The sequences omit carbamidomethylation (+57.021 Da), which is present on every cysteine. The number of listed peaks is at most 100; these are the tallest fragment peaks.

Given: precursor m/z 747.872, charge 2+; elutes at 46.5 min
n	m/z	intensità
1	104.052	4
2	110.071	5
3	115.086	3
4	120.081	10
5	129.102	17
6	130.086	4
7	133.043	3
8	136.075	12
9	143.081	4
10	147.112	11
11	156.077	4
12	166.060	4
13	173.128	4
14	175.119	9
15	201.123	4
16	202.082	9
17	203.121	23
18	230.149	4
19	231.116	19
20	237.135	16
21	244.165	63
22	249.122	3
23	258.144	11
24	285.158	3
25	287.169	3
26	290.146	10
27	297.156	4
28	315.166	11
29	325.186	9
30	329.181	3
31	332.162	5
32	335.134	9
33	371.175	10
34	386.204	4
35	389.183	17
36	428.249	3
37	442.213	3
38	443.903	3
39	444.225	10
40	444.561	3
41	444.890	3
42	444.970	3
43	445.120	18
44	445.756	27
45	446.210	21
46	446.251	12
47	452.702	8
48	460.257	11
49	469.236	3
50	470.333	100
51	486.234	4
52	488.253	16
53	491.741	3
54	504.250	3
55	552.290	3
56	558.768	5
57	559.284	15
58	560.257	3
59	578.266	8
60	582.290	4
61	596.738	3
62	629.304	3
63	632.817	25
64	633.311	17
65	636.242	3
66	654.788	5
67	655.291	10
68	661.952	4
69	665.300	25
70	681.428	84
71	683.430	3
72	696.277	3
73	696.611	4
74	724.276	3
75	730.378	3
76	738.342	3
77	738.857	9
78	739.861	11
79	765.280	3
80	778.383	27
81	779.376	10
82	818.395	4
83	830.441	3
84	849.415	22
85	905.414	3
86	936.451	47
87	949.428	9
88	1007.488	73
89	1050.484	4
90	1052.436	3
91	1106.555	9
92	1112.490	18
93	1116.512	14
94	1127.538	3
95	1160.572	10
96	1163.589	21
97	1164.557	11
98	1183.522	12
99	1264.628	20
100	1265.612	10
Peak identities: 104.052: imm. M; 110.071: imm. H; 136.075: imm. Y; 203.121: a2; 231.116: b2; 258.144: VTG internal; 315.166: GVAS internal; 329.181: TGVA internal; 332.162: b3; 335.134: y2; 371.175: b4-18; 389.183: b4; 460.257: a5; 488.253: b5; 504.250: y9(2+); 559.284: b6; 560.257: y4-18; 578.266: y4; 582.290: y11(2+); 632.817: y12(2+); 665.300: y5; 738.857: parent-18(2+); 778.383: y6; 830.441: b9; 849.415: y7; 936.451: y8; 1007.488: y9; 1106.555: y10; 1163.589: y11; 1264.628: y12
Putative IDs:
1. MVTGVASALSSRYH(ox) (confidence 55%)
2. other (confidence 45%)
Precursor neutral mass: 1493.729 Da

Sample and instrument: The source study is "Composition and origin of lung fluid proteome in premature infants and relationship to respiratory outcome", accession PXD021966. Species: Homo sapiens. Sample conditions: material: tracheal aspirate; clinical group: intubated premature infant with lung injury. Digestion enzyme: trypsin. These are HCD spectra acquired on Q Exactive.